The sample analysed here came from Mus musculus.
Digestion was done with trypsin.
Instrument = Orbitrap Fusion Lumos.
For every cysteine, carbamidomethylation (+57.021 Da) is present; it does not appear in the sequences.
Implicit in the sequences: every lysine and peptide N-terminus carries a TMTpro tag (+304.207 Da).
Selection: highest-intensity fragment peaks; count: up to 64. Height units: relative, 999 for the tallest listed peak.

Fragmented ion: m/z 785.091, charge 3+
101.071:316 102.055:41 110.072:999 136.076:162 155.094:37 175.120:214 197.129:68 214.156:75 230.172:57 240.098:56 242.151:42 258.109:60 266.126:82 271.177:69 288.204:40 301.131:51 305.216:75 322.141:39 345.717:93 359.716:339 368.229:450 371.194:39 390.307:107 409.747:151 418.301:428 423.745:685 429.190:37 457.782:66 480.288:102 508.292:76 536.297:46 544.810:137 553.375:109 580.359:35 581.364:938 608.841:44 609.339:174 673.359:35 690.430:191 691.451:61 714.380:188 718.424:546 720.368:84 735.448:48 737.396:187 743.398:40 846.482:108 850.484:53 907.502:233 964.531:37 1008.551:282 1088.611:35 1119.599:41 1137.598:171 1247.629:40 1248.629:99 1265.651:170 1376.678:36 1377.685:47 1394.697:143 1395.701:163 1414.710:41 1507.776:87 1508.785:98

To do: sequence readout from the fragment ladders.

Taking the precursor at m/z 785.091 with its charge of 3+, we get a neutral mass of 2352.251 Da.

Reading the y ions from the C-terminus, with water plus a proton (19.018) as the start:
y1 175.120: +156.102 = R
y2 288.204: +113.084 = L/I
y4 508.292: +220.088 = a gap that could be G + Y
y5 609.339: +101.047 = T
y6 737.396: +128.057 = Q
y7 850.484: +113.088 = L/I
y8 907.502: +57.018 = G
y9 1008.551: +101.049 = T
y10 1137.598: +129.047 = E
y11 1265.651: +128.053 = Q
y12 1394.697: +129.046 = E
y13 1507.776: +113.079 = L/I
Last y ion to MH+: 845.48 = residues left unassigned

The b-ion series, read from the N-terminus, with a start of 1.007 (one proton):
b1 418.301: +417.294 = L/I with the terminal +304.21
b2 581.364: +163.063 = Y
b3 718.424: +137.060 = H
b4 846.482: +128.058 = Q
b6 1088.611: +242.129 = a gap that could be E + L/I

These singly charged ions give only part of the sequence: LYHQLEQETGLQT{220.088}LR. Read L as L or I.

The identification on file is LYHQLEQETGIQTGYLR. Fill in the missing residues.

- GY: calculated 220.085, observed 220.088
Calculated mass 2352.240 Da; observed 2352.251 Da.

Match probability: 0.99
Fragment ions:
y1 +R 175.120
y2 +L 288.204
y4 +GY 508.292
y5 +T 609.339
y6 +Q 737.396
y7 +I 850.484
y8 +G 907.502
y9 +T 1008.551
y10 +E 1137.598
y11 +Q 1265.651
y12 +E 1394.697
y13 +L 1507.776
b1 +L 418.301
b2 +Y 581.364
b3 +H 718.424
b3++ 359.716
b4 +Q 846.482
b4++ 423.745
b5++ +L 480.288
b6 +E 1088.611
b6++ 544.810
b7++ +Q 608.841
b8++ +E 673.359
y2-NH3 271.177
y6-NH3 720.368
y11-NH3 1248.629
y12-H2O 1376.678
b6-NH3++ 536.297
a1 390.307
a2 553.375
a3 690.430
internal QL-CO 214.156
internal EQ-H2O 240.098
internal QL 242.151
internal EQ 258.109
internal HQ 266.126
internal YH 301.131
internal TGY 322.141
internal QLE 371.194
internal YHQ 429.190
imm(Q) 101.071
imm(E) 102.055
imm(H) 110.072
imm(Y) 136.076
intact tag 305.216
y12-H2O iso1 1377.685
y12 iso1 1395.701
y13 iso1 1508.785